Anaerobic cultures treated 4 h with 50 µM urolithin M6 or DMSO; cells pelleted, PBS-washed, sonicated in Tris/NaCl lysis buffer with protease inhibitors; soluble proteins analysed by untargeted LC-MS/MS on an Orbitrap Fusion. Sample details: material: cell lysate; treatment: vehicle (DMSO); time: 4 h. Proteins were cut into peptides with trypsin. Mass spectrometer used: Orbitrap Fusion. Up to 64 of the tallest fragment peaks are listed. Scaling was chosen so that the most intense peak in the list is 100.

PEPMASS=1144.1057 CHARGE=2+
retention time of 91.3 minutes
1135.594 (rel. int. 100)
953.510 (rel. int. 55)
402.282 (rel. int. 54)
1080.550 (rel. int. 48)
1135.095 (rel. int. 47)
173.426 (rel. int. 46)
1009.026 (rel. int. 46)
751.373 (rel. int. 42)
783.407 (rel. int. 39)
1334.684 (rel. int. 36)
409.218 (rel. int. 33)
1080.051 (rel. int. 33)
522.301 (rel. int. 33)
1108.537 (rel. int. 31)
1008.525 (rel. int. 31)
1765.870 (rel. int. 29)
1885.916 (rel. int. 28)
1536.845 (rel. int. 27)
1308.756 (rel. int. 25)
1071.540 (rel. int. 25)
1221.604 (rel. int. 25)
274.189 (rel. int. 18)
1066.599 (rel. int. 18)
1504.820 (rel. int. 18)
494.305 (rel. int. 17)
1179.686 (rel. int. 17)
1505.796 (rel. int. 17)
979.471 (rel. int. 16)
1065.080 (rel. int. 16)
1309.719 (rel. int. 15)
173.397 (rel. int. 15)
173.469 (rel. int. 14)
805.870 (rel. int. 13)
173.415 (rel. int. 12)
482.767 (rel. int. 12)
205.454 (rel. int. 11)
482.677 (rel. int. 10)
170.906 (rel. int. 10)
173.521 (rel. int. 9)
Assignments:
y3	402.28
y6	783.41
y8	953.51
y9	1066.60
y10	1179.69
y13	1536.85
y17²⁺	1008.53
y18²⁺	1065.08
b4	409.22
b5	522.30
b7	751.37
b9	979.47
b10	1108.54
b11	1221.60
b12	1334.68
b14	1504.82
b17	1885.92
a5	494.31
precursor-H2O²⁺	1135.10
precursor-NH3²⁺	1135.59
y17²⁺ iso1	1009.03
Putative peptide: GTLHLNDEVEIIGIHEDVRK
Est. probability: 0.99
Modified residues: none | Precursor error: +0.0 ppm | Cleavages seen: 11 of 19 | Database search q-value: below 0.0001 | Stretches of unproven order: G1-T2, N6-D7, E8-V9, G13-I14, H15-D17, V18-K20